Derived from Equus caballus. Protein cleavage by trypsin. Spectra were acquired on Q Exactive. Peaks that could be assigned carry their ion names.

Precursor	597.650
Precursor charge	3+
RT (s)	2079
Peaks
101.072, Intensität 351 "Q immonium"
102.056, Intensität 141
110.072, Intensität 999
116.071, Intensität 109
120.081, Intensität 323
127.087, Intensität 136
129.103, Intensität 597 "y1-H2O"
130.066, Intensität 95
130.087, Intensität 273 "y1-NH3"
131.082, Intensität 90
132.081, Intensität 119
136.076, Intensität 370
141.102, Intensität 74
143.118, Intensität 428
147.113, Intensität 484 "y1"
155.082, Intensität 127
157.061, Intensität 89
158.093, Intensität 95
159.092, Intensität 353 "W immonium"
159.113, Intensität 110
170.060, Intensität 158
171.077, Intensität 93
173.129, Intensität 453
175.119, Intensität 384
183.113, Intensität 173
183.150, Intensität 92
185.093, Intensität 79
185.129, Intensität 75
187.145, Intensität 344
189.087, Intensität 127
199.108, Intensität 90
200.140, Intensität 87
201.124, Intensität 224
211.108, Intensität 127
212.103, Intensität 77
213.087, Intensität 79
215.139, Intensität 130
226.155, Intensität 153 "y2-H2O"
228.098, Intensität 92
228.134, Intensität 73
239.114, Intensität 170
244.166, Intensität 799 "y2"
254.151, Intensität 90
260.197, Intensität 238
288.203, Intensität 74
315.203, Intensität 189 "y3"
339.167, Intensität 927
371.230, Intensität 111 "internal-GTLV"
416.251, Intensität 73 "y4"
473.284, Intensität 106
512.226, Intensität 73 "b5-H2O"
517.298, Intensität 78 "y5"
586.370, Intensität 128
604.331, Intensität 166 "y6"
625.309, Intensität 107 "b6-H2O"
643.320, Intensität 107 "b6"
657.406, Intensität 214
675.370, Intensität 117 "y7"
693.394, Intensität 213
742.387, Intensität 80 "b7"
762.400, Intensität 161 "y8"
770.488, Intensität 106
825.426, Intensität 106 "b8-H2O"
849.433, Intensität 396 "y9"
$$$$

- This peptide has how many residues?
  Its length is 18 residues.

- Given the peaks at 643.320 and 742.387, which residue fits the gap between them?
  gap=99.067; residue=valine (V); residue mass=99.068

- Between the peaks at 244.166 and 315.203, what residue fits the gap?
  Spacing 71.037 -> alanine (A), residue mass 71.037.

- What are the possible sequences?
  WGQGTLVTVSSASTTAPK
Certainty: 99%

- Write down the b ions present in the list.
  b6 and b7.

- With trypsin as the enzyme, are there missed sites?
  Count: 0.